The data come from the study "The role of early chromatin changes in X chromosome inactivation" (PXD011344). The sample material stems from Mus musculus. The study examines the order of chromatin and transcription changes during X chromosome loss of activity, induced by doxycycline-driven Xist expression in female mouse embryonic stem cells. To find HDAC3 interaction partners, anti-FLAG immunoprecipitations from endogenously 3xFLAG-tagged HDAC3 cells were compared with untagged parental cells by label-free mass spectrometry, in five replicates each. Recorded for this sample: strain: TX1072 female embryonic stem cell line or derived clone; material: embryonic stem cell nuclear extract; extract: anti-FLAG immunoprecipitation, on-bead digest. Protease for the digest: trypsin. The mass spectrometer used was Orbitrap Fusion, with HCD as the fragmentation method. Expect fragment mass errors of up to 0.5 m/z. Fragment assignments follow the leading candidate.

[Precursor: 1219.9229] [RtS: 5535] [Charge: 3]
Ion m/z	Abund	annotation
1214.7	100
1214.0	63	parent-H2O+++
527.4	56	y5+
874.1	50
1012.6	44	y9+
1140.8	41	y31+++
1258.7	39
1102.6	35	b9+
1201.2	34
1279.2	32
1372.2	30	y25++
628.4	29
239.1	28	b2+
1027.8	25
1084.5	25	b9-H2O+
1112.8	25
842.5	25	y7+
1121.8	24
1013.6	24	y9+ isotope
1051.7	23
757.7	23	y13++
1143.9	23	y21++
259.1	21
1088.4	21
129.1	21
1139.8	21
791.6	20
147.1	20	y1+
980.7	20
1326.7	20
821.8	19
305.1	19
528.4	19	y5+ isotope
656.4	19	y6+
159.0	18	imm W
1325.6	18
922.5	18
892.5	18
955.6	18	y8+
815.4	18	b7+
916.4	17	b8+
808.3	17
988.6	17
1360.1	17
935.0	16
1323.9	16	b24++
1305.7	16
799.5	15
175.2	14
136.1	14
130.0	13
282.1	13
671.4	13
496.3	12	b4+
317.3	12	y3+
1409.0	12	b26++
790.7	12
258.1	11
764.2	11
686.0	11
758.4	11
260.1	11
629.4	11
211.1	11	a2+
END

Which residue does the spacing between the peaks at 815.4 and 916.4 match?
gap=101.0; residue=threonine (T); residue mass=101.0

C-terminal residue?
Lysine [K].

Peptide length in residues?
It contains 33 residues.

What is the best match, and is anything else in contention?
- HTQESCETWGVNGETGTLVDMKELGIWEPLAVK, very strong, 99%

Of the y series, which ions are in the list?
y1, y3, y5, y6, y7, y8, y9, y13, y21, y25 and y31.